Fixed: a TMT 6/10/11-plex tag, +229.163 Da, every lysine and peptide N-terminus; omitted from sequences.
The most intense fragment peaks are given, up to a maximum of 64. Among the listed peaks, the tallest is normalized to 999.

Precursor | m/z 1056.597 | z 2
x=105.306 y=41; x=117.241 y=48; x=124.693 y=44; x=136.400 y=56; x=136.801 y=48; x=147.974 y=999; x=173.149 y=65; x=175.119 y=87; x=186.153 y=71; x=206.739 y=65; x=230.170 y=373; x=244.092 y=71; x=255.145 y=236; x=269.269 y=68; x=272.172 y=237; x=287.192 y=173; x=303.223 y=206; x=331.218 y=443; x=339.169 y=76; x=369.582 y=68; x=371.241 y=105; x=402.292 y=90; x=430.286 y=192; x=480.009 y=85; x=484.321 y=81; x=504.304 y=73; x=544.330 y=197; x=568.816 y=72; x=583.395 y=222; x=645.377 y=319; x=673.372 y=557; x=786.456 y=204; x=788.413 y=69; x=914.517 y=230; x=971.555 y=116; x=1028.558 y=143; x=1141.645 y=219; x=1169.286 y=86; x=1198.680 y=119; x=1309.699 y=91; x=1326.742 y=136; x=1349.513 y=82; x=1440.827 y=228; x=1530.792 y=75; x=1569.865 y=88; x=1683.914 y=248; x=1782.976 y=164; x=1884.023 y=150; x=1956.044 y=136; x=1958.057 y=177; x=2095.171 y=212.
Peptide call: TVNELQNLTSAEVIVPR (near certain, 99%)
Chemical formula: C89[13C]4H159N24[15N]O30
Calculated monoisotopic mass: 2111.1789 Da
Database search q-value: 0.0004
Assigned peaks: 175.119 -> y1, 230.170 -> tag ion, 244.092 -> internal-NE, 255.145 -> y2-NH3, 272.172 -> y2, 303.223 -> a1, 331.218 -> b1, 371.241 -> y3, 402.292 -> a2, 430.286 -> b2, 484.321 -> y4, 544.330 -> b3, 583.395 -> y5, 645.377 -> a4, 673.372 -> b4, 786.456 -> b5, 914.517 -> b6, 971.555 -> y9, 1028.558 -> b7, 1141.645 -> b8, 1198.680 -> y11, 1326.742 -> y12

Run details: Source organism: Canis lupus familiaris. Sample details: strain: MDCK-II. Digestion protease: trypsin. The instrument was Orbitrap Fusion Lumos.